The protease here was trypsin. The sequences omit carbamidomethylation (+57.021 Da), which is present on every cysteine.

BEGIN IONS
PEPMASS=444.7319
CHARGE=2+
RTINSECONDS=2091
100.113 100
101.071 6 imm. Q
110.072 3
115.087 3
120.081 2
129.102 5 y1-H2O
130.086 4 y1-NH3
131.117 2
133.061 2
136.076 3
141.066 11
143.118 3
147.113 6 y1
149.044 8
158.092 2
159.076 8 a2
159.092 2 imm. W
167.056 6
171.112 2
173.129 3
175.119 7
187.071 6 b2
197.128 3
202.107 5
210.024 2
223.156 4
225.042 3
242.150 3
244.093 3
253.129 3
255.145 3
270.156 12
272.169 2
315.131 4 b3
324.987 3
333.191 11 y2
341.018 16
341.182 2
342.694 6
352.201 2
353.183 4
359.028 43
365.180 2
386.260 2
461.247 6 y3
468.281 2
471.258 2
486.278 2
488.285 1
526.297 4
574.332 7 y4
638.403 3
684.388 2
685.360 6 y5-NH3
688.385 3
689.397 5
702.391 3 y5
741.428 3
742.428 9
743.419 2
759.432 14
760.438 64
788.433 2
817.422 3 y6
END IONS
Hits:
  ADQIQWK (highly likely, 90%)
Modifications: none
Molecular formula: C40H61N11O12
Mass error: -1.0 ppm
Cleavages seen: 6 of 6
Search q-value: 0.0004
Neutral mass: 887.449 Da
Residues the ladder does not order: none